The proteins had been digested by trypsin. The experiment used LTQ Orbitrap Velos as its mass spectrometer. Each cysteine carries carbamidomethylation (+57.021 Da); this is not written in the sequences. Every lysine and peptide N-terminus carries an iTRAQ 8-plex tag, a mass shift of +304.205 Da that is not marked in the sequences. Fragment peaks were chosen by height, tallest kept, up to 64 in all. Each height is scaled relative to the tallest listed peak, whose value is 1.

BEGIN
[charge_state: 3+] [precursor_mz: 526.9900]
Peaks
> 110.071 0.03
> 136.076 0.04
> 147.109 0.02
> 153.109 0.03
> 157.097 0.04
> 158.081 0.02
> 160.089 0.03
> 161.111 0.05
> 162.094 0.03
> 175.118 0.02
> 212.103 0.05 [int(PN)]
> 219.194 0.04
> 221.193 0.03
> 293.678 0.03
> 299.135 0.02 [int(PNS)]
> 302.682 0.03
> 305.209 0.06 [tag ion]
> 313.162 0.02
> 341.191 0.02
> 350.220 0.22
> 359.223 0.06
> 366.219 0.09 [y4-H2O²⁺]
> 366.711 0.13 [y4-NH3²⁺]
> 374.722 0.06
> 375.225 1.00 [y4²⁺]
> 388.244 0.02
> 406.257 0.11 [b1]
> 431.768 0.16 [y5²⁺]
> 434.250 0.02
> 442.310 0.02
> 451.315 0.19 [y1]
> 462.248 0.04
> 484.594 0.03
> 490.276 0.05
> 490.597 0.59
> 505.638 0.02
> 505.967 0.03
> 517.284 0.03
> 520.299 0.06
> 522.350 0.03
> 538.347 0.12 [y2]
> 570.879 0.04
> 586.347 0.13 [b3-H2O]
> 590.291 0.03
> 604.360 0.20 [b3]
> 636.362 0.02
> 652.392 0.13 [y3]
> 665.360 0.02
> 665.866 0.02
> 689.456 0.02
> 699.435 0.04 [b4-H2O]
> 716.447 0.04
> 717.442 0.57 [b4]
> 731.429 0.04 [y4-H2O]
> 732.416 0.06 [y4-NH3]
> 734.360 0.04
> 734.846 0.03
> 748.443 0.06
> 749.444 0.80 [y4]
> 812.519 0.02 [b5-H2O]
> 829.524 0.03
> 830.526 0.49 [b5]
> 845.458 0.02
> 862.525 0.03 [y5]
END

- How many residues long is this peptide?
  9 amino acid residues.

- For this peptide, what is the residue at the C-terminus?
  Lysine, written K.

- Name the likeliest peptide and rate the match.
  1. TPTILPNSK, confident

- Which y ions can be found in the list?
  y1, y2, y3, y4 and y5.

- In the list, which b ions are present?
  b1, b3, b4 and b5.

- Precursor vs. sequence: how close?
  By calculation the m/z is 526.9940, which means an error of -7.6 ppm.